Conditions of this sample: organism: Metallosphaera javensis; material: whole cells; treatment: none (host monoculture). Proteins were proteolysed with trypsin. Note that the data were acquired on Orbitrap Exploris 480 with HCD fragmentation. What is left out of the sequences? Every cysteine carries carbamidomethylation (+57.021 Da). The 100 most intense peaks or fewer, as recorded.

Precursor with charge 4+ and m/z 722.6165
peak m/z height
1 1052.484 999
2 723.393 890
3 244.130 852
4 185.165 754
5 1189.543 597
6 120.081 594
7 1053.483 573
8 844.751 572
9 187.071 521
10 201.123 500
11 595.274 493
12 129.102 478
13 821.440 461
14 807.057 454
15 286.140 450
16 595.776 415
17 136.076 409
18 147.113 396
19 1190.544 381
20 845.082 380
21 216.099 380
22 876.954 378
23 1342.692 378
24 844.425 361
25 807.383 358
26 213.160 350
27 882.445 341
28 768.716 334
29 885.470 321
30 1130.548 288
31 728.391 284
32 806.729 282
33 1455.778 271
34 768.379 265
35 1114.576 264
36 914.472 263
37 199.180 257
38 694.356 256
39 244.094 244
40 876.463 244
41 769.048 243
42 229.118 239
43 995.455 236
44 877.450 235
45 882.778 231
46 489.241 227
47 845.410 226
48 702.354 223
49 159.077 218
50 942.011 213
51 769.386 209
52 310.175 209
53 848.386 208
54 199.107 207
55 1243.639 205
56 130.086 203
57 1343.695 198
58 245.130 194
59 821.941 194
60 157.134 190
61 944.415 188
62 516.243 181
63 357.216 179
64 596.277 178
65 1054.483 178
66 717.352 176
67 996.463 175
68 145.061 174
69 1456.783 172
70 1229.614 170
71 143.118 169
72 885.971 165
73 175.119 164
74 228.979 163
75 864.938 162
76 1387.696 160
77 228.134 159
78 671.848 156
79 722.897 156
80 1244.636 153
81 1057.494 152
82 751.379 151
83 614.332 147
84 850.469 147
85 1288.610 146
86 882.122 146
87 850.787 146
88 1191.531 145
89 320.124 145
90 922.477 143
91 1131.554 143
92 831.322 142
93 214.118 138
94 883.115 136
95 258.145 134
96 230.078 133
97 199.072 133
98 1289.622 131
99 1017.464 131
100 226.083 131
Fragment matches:
imm. F 120.081
imm. Y 136.076
b2 145.061
y1 175.119
b3 244.130
b4 357.216
y4 489.241
y10(2+) 595.274
y10(2+)+i 595.776
y10(2+)+2i 596.277
b13(2+) 694.356
y6 717.352
y20(3+) 768.379
y20(3+)+i 768.716
y20(3+)+2i 769.048
y20(3+)+3i 769.386
y21(3+) 806.729
y21(3+)+i 807.057
y22(3+) 844.425
y7 848.386
y23(3+) 882.122
y8 995.455
y8+i 996.463
y9 1052.484
y9+i 1053.483
y9+2i 1054.483
y10 1189.543
y10+i 1190.544
y11 1288.610
y11+i 1289.622
b13 1387.696
Peptide: SGVILDDRAPYEAVLVHGFMLDEQGR (near certain)
Modified residues: none
Molecular formula: C127H199N35O40S
Mass error: +1.2 ppm
Backbone bonds with an ion: 14 of 25
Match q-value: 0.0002
Residues whose order the peaks leave open: S1-G2, D7-A13, V14-L15, L21-D22, E23-G25